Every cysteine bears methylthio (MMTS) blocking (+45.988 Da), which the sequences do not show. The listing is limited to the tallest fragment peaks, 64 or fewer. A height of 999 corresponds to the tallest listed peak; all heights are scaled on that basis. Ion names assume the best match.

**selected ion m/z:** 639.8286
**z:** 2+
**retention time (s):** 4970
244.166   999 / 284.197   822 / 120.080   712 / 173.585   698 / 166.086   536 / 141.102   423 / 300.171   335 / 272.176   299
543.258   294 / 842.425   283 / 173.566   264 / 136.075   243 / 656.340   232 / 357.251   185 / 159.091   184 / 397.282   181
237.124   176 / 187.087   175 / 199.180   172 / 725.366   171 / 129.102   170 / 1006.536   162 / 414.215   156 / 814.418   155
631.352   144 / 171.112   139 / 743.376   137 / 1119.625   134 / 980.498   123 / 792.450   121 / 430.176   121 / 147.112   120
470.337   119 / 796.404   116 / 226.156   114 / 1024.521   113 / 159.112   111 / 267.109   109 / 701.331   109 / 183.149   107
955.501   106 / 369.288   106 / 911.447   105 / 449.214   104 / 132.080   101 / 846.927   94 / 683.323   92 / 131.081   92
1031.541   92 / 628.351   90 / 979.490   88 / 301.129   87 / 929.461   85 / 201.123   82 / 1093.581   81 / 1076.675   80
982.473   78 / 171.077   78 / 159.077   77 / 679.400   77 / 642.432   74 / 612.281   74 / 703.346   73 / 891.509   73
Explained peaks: imm(F) at 120.080 | imm(Y) at 136.075 | imm(W) at 159.091 | y_1 at 166.086 | y_2 at 237.124 | a_2 at 272.176 | b_2 at 300.171 | int. LYH at 414.215 | int. YHE at 430.176 | int. LYHE at 543.258 | y_6 at 703.346 | b_6 at 842.425 | b_7 at 955.501 | y_8 at 979.490 | b_8-H2O at 1024.521
Top hit: LWLYHELSAF (99%)
Mods: none
Chemical formula: C64H87N13O15
Calculated monoisotopic mass: 1277.6445 Da
Error: -1.4 ppm
Species: Mus musculus
Precursor neutral mass: 1277.643 Da
Cleavage: one end was not made by the enzyme
Order not shown by the fragments: L1-W2, L3-Y4, H5-E6

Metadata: The sample was prepared from Mus musculus. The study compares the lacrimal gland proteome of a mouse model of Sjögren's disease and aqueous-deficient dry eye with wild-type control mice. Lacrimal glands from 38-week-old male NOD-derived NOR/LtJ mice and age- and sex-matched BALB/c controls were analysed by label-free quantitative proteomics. Experimental condition: material: lacrimal gland; strain: BALB/c; health: healthy control; time: 38 weeks of age; extract: urea lysate, S-Trap tryptic digest. The proteins underwent trypsin digestion. The fragmentation method was HCD, and the measurements were made on Orbitrap Fusion ETD.